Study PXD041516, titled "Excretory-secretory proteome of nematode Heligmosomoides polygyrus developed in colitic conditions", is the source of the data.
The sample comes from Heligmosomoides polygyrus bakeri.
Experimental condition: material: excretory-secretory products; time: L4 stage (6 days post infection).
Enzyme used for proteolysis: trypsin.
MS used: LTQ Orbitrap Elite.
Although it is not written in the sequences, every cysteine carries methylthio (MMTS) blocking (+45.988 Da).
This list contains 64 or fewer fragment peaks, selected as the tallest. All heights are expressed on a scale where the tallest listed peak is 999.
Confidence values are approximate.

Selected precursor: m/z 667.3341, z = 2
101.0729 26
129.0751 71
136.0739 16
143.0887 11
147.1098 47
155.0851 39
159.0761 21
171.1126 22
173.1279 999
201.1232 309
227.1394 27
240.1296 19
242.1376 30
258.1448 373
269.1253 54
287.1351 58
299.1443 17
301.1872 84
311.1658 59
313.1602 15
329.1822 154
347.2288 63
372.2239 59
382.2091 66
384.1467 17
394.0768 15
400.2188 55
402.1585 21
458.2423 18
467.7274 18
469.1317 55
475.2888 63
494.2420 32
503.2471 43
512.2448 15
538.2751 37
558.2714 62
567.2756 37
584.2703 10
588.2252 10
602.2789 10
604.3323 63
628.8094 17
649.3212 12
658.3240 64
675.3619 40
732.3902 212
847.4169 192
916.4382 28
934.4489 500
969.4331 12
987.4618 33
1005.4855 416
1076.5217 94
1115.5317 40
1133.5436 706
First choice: SIGAASDGAEQSLK, probability 99%
PTMs: none
Mass error: +1.1 ppm
Cleavages seen: 10 of 13
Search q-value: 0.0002
Neutral mass: 1332.654 Da
Ions assigned:
159.08  int(AS)
171.11  int(IG)
173.13  a(2)
201.12  b(2)
258.14  b(3)
287.14  int(GAAS)
301.19  a(4)
329.18  b(4)
347.23  y(3)
372.22  a(5)
382.21  b(5)-H2O
400.22  b(5)
467.73  y(9)^2
475.29  y(4)
494.24  y(10)-H2O^2
503.25  y(10)^2
558.27  y(12)-H2O^2
567.28  y(12)^2
584.27  b(7)-H2O
602.28  b(7)
604.33  y(5)
658.32  precursor-H2O^2
675.36  y(6)
732.39  y(7)
847.42  y(8)
916.44  y(9)-H2O
934.45  y(9)
969.43  b(11)-H2O
1005.49  y(10)
1076.52  y(11)
1115.53  y(12)-H2O
1133.54  y(12)